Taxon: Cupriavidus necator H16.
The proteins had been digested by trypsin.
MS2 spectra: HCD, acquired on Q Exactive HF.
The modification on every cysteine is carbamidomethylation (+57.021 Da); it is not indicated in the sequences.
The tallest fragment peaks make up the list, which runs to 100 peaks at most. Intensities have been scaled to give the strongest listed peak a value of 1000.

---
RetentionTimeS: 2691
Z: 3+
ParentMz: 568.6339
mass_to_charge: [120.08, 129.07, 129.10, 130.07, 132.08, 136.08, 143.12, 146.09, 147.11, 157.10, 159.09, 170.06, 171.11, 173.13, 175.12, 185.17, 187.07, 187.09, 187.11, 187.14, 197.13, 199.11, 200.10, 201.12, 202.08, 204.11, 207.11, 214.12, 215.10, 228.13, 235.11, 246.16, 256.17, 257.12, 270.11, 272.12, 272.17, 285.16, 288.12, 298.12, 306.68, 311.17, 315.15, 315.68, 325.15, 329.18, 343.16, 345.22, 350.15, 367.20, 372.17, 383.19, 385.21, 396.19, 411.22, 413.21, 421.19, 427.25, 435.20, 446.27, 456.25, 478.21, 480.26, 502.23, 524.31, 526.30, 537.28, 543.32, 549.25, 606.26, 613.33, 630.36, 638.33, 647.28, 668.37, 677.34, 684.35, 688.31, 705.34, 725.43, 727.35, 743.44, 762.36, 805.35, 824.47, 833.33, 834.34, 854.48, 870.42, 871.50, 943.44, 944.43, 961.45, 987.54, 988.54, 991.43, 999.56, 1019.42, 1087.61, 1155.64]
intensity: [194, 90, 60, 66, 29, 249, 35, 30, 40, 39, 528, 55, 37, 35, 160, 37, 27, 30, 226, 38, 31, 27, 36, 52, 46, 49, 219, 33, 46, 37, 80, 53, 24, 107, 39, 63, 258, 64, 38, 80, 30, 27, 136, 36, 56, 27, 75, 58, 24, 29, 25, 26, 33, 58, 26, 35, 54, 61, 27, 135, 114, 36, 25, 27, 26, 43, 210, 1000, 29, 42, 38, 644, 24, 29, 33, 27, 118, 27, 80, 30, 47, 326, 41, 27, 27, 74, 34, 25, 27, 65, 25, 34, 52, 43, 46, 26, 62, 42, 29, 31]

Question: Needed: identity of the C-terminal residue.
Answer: Arginine [R].

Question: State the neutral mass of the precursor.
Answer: With 1.00728 as the proton mass, (m/z − 1.00728) × 3 = 1702.880 Da.

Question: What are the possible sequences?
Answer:
1) AYWQGVGAQLSPTVAR - 99%

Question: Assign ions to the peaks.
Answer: {"y5+": 543.32, "y6+": 630.36, "immonium W": 159.09, "y7+": 743.44, "y5++": 272.17, "immonium Y": 136.08, "a2+": 207.11, "y1+": 175.12, "WQ internal": 315.15, "y4+": 446.27, "GAQ internal": 257.12, "GA internal": 129.07, "b6+": 705.34, "b2+": 235.11, "y8+": 871.50, "QGV internal": 285.16, "y10+": 999.56, "y8-H2O++": 427.25, "GV-CO internal": 129.10, "y3+": 345.22, "b3+": 421.19, "y2+": 246.16, "LS internal": 201.12, "b9+": 961.45, "y5-NH3+": 526.30, "b5+": 606.26, "b7+": 762.36, "GV internal": 157.10, "y6-NH3+": 613.33, "VGA internal": 228.13, "VA internal": 171.11, "AQ internal": 200.10, "YWQ internal": 478.21, "y6++": 315.68, "LS-CO internal": 173.13, "VA-CO internal": 143.12, "b9-NH3+": 944.43, "GVG internal": 214.12, "SPTV internal": 385.21, "y12+": 1155.64, "y7-H2O+": 725.43, "y6-H2O++": 306.68, "b4+": 549.25, "PT internal": 199.11, "QLS-H2O internal": 311.17, "a6+": 677.34, "QLS internal": 329.18, "b6-NH3+": 688.31, "b9-H2O+": 943.44, "y8-NH3+": 854.48, "WQG internal": 372.17, "YW internal": 350.15}

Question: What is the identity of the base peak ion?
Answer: m/z 543.32 corresponds to y5+, i.e. the last 5 residues (PTVAR), charge 1+.

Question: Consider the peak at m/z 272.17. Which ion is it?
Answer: m/z 272.17 corresponds to y5++, i.e. the last 5 residues (PTVAR), charge 2+.

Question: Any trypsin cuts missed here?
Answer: No.

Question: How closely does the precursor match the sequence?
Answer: Against the calculated m/z of 568.6336, the error is +0.4 ppm.